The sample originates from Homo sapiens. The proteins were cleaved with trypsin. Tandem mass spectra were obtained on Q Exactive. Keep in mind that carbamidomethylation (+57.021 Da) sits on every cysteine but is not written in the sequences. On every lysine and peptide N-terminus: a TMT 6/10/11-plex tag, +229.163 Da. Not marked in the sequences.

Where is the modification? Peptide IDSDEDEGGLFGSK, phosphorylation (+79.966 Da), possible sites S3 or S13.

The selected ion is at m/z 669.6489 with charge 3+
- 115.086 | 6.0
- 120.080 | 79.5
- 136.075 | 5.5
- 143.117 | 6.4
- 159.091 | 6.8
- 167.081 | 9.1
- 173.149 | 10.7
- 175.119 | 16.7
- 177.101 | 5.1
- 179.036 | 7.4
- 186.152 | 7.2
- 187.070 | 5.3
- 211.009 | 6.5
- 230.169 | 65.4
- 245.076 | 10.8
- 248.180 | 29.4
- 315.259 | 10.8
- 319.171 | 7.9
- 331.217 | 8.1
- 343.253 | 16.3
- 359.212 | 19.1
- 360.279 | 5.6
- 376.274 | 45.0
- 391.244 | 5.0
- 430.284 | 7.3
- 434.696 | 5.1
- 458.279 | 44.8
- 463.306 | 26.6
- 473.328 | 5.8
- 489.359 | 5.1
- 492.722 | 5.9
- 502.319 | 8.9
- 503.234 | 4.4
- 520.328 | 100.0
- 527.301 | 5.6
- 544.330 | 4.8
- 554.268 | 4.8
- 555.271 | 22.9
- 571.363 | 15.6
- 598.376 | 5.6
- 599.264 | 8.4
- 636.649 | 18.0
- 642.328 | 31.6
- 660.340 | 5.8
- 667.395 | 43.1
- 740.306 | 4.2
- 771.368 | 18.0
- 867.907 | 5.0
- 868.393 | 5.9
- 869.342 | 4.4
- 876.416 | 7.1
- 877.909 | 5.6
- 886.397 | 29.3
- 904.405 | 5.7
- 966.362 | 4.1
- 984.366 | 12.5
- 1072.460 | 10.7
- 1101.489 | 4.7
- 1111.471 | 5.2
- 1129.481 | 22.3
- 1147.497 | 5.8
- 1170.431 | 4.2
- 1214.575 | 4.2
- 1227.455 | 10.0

The peptide is IDS[Phospho]DEDEGGLFGSK; the site is S3. The fragment evidence, y2 at 463.306, y3 at 520.328 and y4 at 667.395, agrees with S3 but not with S13.

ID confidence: secure
Identified fragments:
| m/z | ion |
|---|---|
| 120.080 | immonium F |
| 187.070 | internal EG |
| 230.169 | cleaved tag |
| 245.076 | internal DE |
| 315.259 | a1 |
| 343.253 | b1 |
| 376.274 | y1 |
| 430.284 | a2 |
| 458.279 | b2 |
| 463.306 | y2 |
| 502.319 | y3-H2O |
| 520.328 | y3 |
| 527.301 | b3-H3PO4 |
| 642.328 | b4-H3PO4 |
| 667.395 | y4 |
| 740.306 | b4 |
| 771.368 | b5-H3PO4 |
| 869.342 | b5 |
| 886.397 | b6-H3PO4 |
| 966.362 | b6-H2O |
| 984.366 | b6 |
| 1072.460 | b8-H3PO4 |
| 1129.481 | b9-H3PO4 |
| 1170.431 | b8 |
| 1227.455 | b9 |